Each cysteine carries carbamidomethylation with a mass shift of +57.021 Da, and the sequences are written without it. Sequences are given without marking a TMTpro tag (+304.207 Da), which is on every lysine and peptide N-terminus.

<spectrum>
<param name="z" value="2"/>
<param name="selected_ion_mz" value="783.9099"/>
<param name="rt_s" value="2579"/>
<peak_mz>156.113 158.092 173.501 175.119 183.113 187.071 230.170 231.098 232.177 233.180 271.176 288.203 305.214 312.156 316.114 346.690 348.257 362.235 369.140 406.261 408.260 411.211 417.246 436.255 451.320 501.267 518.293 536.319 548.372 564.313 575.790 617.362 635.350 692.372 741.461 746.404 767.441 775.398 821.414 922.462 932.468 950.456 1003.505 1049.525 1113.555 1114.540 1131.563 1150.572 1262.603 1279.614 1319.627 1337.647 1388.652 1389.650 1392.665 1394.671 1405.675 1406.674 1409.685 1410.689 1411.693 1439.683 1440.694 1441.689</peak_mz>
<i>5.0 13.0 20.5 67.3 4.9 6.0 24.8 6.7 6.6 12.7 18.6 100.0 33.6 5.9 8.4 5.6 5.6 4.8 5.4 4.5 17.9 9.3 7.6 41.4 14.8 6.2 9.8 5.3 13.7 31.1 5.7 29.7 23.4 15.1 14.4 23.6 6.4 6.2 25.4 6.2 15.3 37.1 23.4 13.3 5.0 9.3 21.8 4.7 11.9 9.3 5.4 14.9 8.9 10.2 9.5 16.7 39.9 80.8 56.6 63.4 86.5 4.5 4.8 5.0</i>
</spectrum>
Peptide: MQAGEEVTELR
Reliability: secure
Not ruled out: nothing close
Calculated monoisotopic mass: 1565.8044 Da | Precursor mass error: +0.5 ppm | Intensity explained: 52% | Bond coverage: 10 of 10 | Source protein: RNA binding motif protein 26 (Rbm26, D3ZRC3) | Residues: 835-845 | Species: Rattus norvegicus | Neutral mass: 1565.805 Da | Order not shown by the fragments: none
Peaks accounted for: 175.12 = y1, 288.20 = y2, 417.25 = y3, 518.29 = y4, 617.36 = y5, 746.40 = y6, 932.47 = y8, 1003.51 = y9, 1131.56 = y10, 436.26 = b1, 564.31 = b2, 635.35 = b3, 692.37 = b4, 821.41 = b5, 950.46 = b6, 1049.53 = b7, 1150.57 = b8, 1279.61 = b9, 158.09 = y1-17, 271.18 = y2-17, 501.27 = y4-17, 1113.56 = y10-18, 1114.54 = y10-17, 408.26 = a1, 536.32 = a2, 922.46 = a6, 775.40 = precursor-17(2+), 187.07 = internal GE, 231.10 = internal TE, 316.11 = internal GEE, 305.21 = intact tag

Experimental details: Sample origin: Rattus norvegicus. Sample details: material: whole brain. Digestion enzyme: trypsin. MS instrument: Orbitrap Fusion | fragmentation: HCD.